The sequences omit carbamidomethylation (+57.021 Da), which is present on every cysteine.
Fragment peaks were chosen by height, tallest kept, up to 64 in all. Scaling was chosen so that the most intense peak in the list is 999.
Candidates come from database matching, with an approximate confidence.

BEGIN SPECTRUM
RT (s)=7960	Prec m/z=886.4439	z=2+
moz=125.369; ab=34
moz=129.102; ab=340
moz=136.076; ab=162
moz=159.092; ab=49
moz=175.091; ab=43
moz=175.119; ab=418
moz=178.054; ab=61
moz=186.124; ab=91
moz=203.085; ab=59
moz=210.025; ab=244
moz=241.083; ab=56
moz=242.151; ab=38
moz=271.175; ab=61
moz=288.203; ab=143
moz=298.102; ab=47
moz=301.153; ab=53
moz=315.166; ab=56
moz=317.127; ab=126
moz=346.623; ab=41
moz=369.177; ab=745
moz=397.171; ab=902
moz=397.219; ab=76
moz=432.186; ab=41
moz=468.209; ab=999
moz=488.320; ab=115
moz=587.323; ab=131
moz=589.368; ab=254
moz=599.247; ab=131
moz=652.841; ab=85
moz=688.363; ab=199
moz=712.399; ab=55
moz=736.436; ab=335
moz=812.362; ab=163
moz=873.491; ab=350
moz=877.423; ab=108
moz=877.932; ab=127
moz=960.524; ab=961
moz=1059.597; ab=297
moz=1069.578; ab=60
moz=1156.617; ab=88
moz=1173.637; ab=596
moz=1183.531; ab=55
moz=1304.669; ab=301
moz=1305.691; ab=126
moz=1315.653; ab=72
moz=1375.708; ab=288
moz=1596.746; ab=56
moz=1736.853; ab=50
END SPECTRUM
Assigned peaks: 175.119 (y1); 288.203 (y2); 488.320 (y4); 589.368 (y5); 736.436 (y6); 873.491 (y7); 960.524 (y8); 1059.597 (y9); 1173.637 (y10); 587.323 (y10^2); 1304.669 (y11); 652.841 (y11^2); 1375.708 (y12); 688.363 (y12^2); 241.083 (b2); 298.102 (b3); 397.171 (b4); 468.209 (b5); 599.247 (b6); 812.362 (b8); 1183.531 (b11); 271.175 (y2-NH3); 1156.617 (y10-NH3); 369.177 (a4); 877.932 (parent-NH3^2); 175.091 (int AM-CO); 203.085 (int AM); 301.153 (int NVS); 317.127 (int AMN)
Matches:
#1 [-17.0265]-QEGVAMNVSHFTSILR (confidence 0.99)
Mods: cyclisation to pyroglutamate on the N-terminus; Calculated mass: 1770.8723 Da; Precursor error: +0.5 ppm; Matched intensity: 82%; Organism: Leishmania tarentolae; Measured neutral mass: 1770.873 Da

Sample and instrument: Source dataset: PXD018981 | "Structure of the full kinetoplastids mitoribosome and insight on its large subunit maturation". Organisms in this study: Leishmania tarentolae and Trypanosoma cruzi cruzi. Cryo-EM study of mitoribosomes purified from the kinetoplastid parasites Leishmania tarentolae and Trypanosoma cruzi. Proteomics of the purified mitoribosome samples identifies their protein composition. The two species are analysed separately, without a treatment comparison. Digestion of the proteins employed trypsin. Instrument: Q Exactive; fragmentation: HCD.